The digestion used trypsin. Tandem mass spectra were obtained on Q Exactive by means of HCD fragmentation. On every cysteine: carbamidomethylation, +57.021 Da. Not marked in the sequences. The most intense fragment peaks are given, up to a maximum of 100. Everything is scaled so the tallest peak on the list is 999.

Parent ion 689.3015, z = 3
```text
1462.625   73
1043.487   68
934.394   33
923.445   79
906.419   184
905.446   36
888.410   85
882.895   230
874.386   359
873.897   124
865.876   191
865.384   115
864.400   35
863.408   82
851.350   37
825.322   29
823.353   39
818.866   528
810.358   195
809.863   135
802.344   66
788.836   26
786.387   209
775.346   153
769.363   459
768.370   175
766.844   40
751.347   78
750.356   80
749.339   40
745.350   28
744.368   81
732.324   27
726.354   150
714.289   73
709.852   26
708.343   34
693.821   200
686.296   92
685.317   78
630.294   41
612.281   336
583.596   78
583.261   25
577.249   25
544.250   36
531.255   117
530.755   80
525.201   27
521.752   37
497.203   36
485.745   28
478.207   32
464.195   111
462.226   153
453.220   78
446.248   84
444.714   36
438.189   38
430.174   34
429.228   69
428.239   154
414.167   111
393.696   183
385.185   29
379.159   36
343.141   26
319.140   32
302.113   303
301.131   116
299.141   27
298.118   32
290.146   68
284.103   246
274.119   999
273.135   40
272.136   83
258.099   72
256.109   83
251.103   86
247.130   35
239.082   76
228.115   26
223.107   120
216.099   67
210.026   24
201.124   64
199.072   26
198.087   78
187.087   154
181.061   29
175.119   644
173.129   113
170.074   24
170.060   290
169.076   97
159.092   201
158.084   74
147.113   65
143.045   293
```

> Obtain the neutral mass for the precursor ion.
Take the m/z, subtract 1.00728, multiply what remains by 3, and you get 2064.883 Da.

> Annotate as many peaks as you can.
159.092 is W immonium, 175.119 is y1, 198.087 is int. QS-H2O, 216.099 is int. QS, 223.107 is int. SY-CO, 251.103 is int. SY, 272.136 is y2-H2O, 273.135 is int. YH-CO, 274.119 is a2, 284.103 is b2-H2O, 290.146 is y2, 301.131 is int. YH, 302.113 is b2, 379.159 is int. QSY, 385.185 is y6-NH3++, 393.696 is y6++, 414.167 is int. SYY, 428.239 is y3-H2O, 430.174 is b3, 438.189 is int. YHH, 446.248 is y3, 453.220 is y7-H2O++, 462.226 is y7++, 464.195 is int. YYH, 478.207 is int. HPQD, 521.752 is y8-H2O++, 530.755 is y8++, 544.250 is y4-NH3, 612.281 is y9++, 693.821 is y10++, 766.844 is y11-NH3++, 768.370 is y6-H2O, 769.363 is y6-NH3, 775.346 is y11++, 786.387 is y6, 809.863 is y12-H2O++, 810.358 is y12-NH3++, 818.866 is y12++, 825.322 is b6-H2O, 873.897 is y13-H2O++, 874.386 is y13-NH3++, 882.895 is y13++, 906.419 is y7-NH3, 923.445 is y7, 1043.487 is y8-NH3

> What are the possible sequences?
DWQSYYYHHPQDRDR - secure, 99%